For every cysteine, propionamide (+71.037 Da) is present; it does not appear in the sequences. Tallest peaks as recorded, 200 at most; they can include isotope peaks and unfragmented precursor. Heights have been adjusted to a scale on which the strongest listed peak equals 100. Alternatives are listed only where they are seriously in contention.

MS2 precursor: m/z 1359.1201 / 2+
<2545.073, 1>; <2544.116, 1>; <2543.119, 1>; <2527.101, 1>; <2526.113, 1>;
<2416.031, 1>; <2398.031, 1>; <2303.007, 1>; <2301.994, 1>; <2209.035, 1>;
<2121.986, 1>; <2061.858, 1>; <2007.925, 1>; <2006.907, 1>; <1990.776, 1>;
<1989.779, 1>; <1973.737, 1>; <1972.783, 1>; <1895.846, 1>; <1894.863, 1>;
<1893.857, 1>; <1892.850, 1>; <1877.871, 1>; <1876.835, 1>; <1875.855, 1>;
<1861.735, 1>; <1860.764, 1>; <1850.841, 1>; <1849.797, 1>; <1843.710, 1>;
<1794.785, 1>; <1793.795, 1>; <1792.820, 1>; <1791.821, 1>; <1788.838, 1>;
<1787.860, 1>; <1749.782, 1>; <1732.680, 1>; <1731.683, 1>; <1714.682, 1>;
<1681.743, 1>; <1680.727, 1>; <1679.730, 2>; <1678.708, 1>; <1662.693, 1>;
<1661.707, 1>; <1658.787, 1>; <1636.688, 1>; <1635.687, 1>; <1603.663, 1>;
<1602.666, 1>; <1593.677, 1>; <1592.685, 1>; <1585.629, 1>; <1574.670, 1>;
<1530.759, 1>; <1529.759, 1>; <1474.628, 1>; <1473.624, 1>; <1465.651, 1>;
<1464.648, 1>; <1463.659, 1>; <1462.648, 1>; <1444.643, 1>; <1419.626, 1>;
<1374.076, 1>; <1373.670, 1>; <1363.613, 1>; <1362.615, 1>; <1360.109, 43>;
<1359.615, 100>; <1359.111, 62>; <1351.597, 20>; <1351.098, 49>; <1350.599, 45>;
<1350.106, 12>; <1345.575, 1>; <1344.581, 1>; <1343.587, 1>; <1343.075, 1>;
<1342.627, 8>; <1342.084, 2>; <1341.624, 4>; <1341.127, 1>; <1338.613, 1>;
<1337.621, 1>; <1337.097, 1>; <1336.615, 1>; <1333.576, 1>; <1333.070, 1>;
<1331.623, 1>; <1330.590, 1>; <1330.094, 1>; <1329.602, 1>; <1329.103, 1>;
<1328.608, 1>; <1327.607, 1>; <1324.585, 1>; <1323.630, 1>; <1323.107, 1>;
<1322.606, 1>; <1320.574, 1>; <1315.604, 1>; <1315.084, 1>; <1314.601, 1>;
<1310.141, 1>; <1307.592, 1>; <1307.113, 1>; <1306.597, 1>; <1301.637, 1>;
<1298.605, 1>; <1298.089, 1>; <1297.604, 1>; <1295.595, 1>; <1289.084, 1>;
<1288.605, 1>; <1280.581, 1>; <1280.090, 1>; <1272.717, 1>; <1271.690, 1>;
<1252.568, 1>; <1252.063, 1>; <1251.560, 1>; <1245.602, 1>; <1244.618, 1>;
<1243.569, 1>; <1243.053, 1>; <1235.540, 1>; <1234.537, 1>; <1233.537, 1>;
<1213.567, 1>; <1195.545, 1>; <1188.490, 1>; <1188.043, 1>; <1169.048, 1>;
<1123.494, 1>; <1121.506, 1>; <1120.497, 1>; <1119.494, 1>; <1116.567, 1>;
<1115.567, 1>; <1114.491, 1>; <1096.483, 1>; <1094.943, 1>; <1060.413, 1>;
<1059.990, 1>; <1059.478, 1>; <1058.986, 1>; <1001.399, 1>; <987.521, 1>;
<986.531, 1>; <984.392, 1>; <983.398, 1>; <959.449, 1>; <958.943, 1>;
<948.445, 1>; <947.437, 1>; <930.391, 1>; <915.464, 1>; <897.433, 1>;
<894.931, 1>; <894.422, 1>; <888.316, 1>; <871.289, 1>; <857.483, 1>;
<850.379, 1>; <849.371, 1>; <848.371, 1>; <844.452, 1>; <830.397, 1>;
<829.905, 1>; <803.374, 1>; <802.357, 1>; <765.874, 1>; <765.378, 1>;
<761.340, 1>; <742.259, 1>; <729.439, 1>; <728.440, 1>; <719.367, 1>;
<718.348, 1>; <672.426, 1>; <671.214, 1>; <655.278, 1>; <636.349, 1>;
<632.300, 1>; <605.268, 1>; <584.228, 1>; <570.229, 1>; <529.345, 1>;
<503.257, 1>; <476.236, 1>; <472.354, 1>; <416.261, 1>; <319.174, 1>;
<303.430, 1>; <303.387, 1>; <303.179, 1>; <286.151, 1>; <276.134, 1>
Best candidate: QSQQEAEEEEREEEEEAQIIQR
Probability: 99%
Precursor mass error: +7.2 ppm
Cleavages seen: 17 of 21
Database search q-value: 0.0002
Source protein: Something about silencing protein 10 (UTP3, Q9NQZ2)
Location: 149-170
Species: Homo sapiens
Ions assigned: 1359.62 p^2 iso1, 1359.11 p^2, 1351.10 p-17^2 iso1, 1350.60 p-17^2, 1360.11 p^2 iso2, 1351.60 p-17^2 iso2, 1350.11 p-18^2, 728.44 y6, 1059.48 y17^2 iso1, 1058.99 y17^2, 857.48 y7, 986.53 y8, 958.94 y15^2, 959.45 y15^2 iso1, 1115.57 y9, 1989.78 b16, 1114.49 y18-18^2, 1529.76 y12, 1373.67 y11, 2544.12 b21 iso1, 1860.76 b15, 1731.68 b14, 829.91 y13^2, 1244.62 y10, 1990.78 b16 iso1, 1658.79 y13, 1602.67 b13, 2543.12 b21, 765.38 y12^2, 1344.58 b11, 894.42 y14^2, 1116.57 y9 iso1, 1972.78 b16-17, 529.35 y4, 2527.10 b21-17 iso1, 894.93 y14^2 iso1, 1243.05 y20-17^2, 286.15 y2-17, 729.44 y6 iso1, 1473.62 b12, 2526.11 b21-17, 1345.58 b11 iso1, 1714.68 b14-17, 1603.66 b13 iso1, 1094.94 b18^2, 416.26 y3, 584.23 b5-17, 1530.76 y12 iso1, 303.18 y2, 1732.68 b14 iso1, 1252.06 y20^2 iso1, 1787.86 y14, 1585.63 b13-17, 1251.56 y20^2, 930.39 b8, 765.87 y12^2 iso1, 2301.99 b19, 1252.57 y20^2 iso2, 2303.01 b19 iso1, 1843.71 b15-17, 1123.49 y18^2, 655.28 b6-17, 2398.03 b20-17, 1474.63 b12 iso1

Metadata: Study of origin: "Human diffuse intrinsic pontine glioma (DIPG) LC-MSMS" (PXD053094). Sample species: Homo sapiens. Digestion: trypsin. Instrument: Q Exactive HF; fragmentation: HCD.